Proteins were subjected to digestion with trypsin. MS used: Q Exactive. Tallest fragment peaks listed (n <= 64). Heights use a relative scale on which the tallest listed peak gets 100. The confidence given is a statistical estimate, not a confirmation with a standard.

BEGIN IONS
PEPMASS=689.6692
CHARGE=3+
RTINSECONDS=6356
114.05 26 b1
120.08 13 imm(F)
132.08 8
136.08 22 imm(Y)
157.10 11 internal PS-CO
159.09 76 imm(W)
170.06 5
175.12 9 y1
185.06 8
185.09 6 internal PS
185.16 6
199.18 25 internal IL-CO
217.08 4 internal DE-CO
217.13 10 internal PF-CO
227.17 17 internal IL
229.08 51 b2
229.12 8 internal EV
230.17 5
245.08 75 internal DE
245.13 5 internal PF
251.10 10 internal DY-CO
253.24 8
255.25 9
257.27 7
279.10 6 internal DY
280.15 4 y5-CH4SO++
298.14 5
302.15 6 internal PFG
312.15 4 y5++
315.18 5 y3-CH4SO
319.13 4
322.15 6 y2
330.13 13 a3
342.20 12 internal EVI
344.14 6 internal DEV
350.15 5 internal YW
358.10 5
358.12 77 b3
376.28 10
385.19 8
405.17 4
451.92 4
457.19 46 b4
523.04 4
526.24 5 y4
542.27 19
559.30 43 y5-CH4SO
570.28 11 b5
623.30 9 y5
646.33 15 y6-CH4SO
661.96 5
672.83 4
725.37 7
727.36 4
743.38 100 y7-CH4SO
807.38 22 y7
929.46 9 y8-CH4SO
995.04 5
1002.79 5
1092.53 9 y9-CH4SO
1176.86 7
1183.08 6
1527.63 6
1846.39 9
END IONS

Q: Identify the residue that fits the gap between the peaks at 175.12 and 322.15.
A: Observed difference: 147.03. Matching residue: methionine (M) with oxidation. Residue mass: 147.04.

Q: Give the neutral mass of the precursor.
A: Subtract 1.00728 from the m/z and multiply the result by 3: 2065.986 Da.

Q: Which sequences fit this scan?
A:
1. [+42.0106]-ADEVILLDYWPSPFGM[+15.9949]R (99%)

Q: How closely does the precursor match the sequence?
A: The m/z should be 689.6679 in theory, so the error is +1.9 ppm.

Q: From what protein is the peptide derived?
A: Glutathione S-transferase (KIW84_010133, A0A9D4YMK6, Pisum sativum), residues 2 to 18.

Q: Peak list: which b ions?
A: b1, b2, b3, b4 and b5.